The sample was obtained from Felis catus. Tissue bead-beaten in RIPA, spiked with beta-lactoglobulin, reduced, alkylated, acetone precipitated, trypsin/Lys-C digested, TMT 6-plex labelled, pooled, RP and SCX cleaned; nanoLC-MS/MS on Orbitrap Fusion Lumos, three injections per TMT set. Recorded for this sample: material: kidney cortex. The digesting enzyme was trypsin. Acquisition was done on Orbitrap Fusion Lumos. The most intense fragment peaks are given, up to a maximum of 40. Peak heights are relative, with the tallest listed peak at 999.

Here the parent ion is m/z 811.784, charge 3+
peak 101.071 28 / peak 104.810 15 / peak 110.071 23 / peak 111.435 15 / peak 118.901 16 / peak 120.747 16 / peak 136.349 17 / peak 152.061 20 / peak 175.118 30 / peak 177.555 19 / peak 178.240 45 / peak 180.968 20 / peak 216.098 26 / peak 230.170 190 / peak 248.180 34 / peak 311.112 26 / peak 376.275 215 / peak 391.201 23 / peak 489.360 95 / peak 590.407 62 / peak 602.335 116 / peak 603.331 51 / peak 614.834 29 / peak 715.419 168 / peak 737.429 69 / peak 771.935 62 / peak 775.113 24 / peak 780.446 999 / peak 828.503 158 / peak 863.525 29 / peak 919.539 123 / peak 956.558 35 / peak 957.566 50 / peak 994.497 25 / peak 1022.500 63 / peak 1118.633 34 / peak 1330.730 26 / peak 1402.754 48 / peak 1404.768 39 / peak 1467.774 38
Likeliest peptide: (+229.16)-TAAELLQSQGSQAGGSQTLK(+229.16)
ID confidence: 99%
Competing matches: none in contention
Molecular formula: C97[13C]8H179N27[15N]2O36 | Monoisotopic mass: 2432.3277 Da | Bonds covered: 10 of 19 | Protein: Septin-type G domain-containing protein (SEPTIN6, A0ABI7VUJ0) | Taxon: Felis catus | Measured neutral mass: 2432.330 Da | Residues the ladder does not order: T1-E4, S8-G10, Q12-A13, G14-Q17
Labelled peaks:
  101.071 imm(Q)
  230.170 cleaved tag
  376.275 y1+
  489.360 y2+
  590.407 y3+
  602.335 b4+
  603.331 y10++
  715.419 b5+
  828.503 b6+
  919.539 y7+
  956.558 b7+
  1118.633 y9+